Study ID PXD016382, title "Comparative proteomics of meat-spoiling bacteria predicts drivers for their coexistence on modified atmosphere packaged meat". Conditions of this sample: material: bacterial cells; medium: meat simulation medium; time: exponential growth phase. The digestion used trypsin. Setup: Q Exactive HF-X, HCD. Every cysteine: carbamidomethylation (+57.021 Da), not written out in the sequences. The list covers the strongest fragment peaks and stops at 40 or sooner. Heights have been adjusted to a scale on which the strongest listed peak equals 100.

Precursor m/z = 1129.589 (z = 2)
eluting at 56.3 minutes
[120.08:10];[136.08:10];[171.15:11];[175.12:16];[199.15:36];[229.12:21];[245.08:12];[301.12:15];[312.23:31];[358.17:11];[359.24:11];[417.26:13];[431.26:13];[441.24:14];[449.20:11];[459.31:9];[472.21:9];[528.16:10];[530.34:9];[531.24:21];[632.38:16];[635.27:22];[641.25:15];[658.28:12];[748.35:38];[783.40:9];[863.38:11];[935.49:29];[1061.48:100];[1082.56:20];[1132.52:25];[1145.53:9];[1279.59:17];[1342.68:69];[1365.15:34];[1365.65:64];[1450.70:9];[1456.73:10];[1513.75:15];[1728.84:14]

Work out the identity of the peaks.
[(175.12, "y1"), (359.24, "y3"), (632.38, "y6"), (935.49, "y9"), (1082.56, "y10"), (1342.68, "y12"), (1456.73, "y13"), (1513.75, "y14"), (1728.84, "y17"), (199.15, "b2"), (312.23, "b3"), (530.34, "b5"), (171.15, "a2"), (120.08, "imm(F)"), (136.08, "imm(Y)")]

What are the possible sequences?
#1 VVIFAGGTGNPYFSTDTTAALR	secure